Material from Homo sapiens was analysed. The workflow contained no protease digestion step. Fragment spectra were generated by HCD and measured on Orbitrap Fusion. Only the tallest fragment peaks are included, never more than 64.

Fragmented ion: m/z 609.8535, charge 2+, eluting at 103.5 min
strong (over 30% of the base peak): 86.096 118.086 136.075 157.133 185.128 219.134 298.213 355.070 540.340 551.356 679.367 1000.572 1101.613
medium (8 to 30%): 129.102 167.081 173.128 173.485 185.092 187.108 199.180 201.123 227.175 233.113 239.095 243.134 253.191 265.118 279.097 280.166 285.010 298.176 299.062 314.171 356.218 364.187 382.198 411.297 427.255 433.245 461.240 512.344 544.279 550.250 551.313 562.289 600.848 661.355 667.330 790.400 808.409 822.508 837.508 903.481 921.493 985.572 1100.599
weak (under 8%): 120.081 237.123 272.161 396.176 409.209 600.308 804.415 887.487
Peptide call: ALILEPSLYTV
Assignment confidence: 99%
Mods: none
Calculated monoisotopic mass: 1217.6907 Da
Precursor error: +1.4 ppm
Bonds covered: 7 of 10
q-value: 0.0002
Source protein: Coatomer subunit zeta-1 (COPZ1, P61923)
Location: 3-13
Precursor neutral mass: 1217.692 Da
Fragment assignments:
86.096 L/I immonium
118.086 y1
136.075 Y immonium
157.133 a2
167.081 internal-PS-H2O
185.092 internal-PS
185.128 b2
199.180 internal-LI-CO
201.123 y2-H2O
219.134 y2
227.175 internal-LI
237.123 internal-YT-CO
243.134 internal-LE
265.118 internal-YT
280.166 internal-PSL-H2O
298.176 internal-PSL
298.213 b3
356.218 internal-ILE
364.187 y3-H2O
382.198 y3
411.297 b4
461.240 internal-PSLY
512.344 a5
540.340 b5
562.289 internal-PSLYT
600.848 precursor-H2O(2+)
661.355 y6-H2O
679.367 y6
790.400 y7-H2O
808.409 y7
837.508 b8
903.481 y8-H2O
921.493 y8
1000.572 b9
1101.613 b10